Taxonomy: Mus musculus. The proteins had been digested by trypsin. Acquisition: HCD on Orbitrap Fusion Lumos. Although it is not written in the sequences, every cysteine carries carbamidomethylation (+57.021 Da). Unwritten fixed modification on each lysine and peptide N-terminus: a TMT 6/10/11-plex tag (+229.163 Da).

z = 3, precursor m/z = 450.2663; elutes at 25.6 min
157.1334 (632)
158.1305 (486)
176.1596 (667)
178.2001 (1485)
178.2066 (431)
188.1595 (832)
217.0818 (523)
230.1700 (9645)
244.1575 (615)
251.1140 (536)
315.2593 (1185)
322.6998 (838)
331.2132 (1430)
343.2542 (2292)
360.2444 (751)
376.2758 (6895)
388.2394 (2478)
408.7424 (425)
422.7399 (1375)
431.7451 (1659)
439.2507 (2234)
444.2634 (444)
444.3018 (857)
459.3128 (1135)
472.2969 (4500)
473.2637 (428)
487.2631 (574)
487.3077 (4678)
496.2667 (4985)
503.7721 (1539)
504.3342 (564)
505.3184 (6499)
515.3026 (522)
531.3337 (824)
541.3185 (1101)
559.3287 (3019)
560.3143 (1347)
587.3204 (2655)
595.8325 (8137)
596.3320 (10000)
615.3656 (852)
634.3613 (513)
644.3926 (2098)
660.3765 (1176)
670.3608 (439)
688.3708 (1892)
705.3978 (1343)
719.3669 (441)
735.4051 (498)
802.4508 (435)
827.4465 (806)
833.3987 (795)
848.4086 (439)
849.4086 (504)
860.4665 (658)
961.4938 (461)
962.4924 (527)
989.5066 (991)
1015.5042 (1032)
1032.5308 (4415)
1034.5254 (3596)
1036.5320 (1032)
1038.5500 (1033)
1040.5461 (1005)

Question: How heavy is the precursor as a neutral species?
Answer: 1347.777 Da. Working: subtract the proton mass 1.00728 from the m/z, then multiply by 3.

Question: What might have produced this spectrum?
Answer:
- IESEREK	95%

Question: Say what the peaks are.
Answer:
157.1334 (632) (?)
158.1305 (486) (?)
176.1596 (667) (?)
178.2001 (1485) (?)
178.2066 (431) (?)
188.1595 (832) (?)
217.0818 (523) (internal ES)
230.1700 (9645) (intact tag)
244.1575 (615) (y2-H2O++)
251.1140 (536) (?)
315.2593 (1185) (a1)
322.6998 (838) (y3-NH3++)
331.2132 (1430) (y3++)
343.2542 (2292) (b1)
360.2444 (751) (?)
376.2758 (6895) (y1)
388.2394 (2478) (?)
408.7424 (425) (?)
422.7399 (1375) (b5++)
431.7451 (1659) (?)
439.2507 (2234) (y5++)
444.2634 (444) (precursor-H2O+++)
444.3018 (857) (a2)
459.3128 (1135) (?)
472.2969 (4500) (b2)
473.2637 (428) (?)
487.2631 (574) (b6++)
487.3077 (4678) (y2-H2O)
496.2667 (4985) (?)
503.7721 (1539) (y6++)
504.3342 (564) (?)
505.3184 (6499) (y2)
515.3026 (522) (?)
531.3337 (824) (a3)
541.3185 (1101) (b3-H2O)
559.3287 (3019) (b3)
560.3143 (1347) (?)
587.3204 (2655) (?)
595.8325 (8137) (?)
596.3320 (10000) (?)
615.3656 (852) (?)
634.3613 (513) (?)
644.3926 (2098) (y3-NH3)
660.3765 (1176) (a4)
670.3608 (439) (b4-H2O)
688.3708 (1892) (b4)
705.3978 (1343) (?)
719.3669 (441) (?)
735.4051 (498) (?)
802.4508 (435) (?)
827.4465 (806) (b5-NH3)
833.3987 (795) (?)
848.4086 (439) (?)
849.4086 (504) (?)
860.4665 (658) (y5-NH3)
961.4938 (461) (?)
962.4924 (527) (?)
989.5066 (991) (y6-NH3)
1015.5042 (1032) (?)
1032.5308 (4415) (?)
1034.5254 (3596) (?)
1036.5320 (1032) (?)
1038.5500 (1033) (?)
1040.5461 (1005) (?)

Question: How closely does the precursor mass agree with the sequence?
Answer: Calculation gives m/z 450.2661, hence an error of +0.5 ppm.

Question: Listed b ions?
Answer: b1, b2, b3, b4, b5 and b6.

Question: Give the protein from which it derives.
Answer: Desmoplakin (Dsp, E9Q557), residues 1893 to 1899 (shared; other genes: 1).

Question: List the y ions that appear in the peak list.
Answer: y1, y2, y3, y5 and y6.